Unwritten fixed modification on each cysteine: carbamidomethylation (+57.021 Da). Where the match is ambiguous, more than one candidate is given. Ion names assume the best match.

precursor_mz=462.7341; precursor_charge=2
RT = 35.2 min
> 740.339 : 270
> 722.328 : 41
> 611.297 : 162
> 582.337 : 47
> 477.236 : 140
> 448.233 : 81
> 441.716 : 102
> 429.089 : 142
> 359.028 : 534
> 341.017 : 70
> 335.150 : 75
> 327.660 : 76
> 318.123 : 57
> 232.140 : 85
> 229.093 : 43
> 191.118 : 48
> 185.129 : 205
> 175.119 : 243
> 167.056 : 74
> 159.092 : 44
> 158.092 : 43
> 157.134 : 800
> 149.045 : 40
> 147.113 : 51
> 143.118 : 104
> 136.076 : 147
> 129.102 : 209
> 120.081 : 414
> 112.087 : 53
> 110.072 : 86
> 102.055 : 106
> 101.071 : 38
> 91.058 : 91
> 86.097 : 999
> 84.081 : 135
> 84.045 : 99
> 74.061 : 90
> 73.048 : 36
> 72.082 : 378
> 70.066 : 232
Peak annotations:
immonium L/I	86.097
a2	157.134
y5	740.339
y1	175.119
b2	185.129
y4	611.297
immonium Y	136.076
b4	477.236
immonium E	102.055
immonium E-H2O	84.045
y3	448.233
y2	335.150
y2-NH3	318.123
immonium R-NH3	112.087
y1-NH3	158.092
y5-H2O	722.328
Best match: AIEYLCR, 0.99
Elemental formula: C40H65N11O12S; Calculated monoisotopic mass: 923.4535 Da; Precursor mass error: +0.2 ppm; Measured neutral mass: 923.454 Da; Stretches of unproven order: A1-I2

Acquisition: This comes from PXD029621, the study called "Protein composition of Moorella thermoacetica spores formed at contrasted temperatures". The sample is from Moorella thermoacetica ATCC 39073. Digestion protease: trypsin. Tandem mass spectra were obtained on Exactive Plus by means of HCD fragmentation.